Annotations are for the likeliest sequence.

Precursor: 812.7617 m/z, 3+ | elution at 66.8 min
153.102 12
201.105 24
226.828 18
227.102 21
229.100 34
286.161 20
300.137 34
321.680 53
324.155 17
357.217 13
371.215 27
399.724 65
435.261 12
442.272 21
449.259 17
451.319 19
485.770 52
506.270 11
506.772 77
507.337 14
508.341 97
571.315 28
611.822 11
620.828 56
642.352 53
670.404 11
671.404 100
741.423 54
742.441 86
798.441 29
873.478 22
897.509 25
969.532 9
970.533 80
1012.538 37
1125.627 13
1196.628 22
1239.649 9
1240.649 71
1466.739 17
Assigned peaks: y1 at 451.32 | y2 at 508.34 | y3 at 671.40 | y4 at 742.44 | y5 at 873.48 | y6 at 970.53 | y6^2+ at 485.77 | y8 at 1196.63 | b1 at 442.27 | b2 at 571.32 | b2^2+ at 286.16 | b3 at 642.35 | b3^2+ at 321.68 | b4 at 741.42 | b4^2+ at 371.22 | b5 at 798.44 | b5^2+ at 399.72 | b6 at 897.51 | b6^2+ at 449.26 | b7 at 1012.54 | b7^2+ at 506.77 | b8 at 1125.63 | b9 at 1240.65 | b9^2+ at 620.83 | b11 at 1466.74 | b9-18^2+ at 611.82 | internal PM-28 at 201.11 | internal PE at 227.10 | internal PM at 229.10 | internal PMA at 300.14 | internal PEP at 324.16
Plausible peptides:
1) [TMTpro]-HEAVGVDLDPEPMAYGK[TMTpro], high
Modifications: a TMTpro tag on the N-terminus and a TMTpro tag on K17
Formula: C96[13C]14H172N22[15N]4O33S
Theoretical neutral mass: 2435.2652 Da
Bonds covered: 15 of 16
Measured neutral mass: 2435.263 Da
Stretches of unproven order: P10-E11

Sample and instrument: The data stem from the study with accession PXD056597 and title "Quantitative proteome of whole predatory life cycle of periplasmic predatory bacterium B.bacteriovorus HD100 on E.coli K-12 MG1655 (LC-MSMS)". Sample source (organism): Bdellovibrio bacteriovorus HD100. Conditions of this sample: strain: HD100 and K-12 MG1655; material: cell pellet; genotype: wild type; medium: Ca/HEPES buffer. Digestion protease: trypsin. Instrument of acquisition: Orbitrap Fusion Lumos.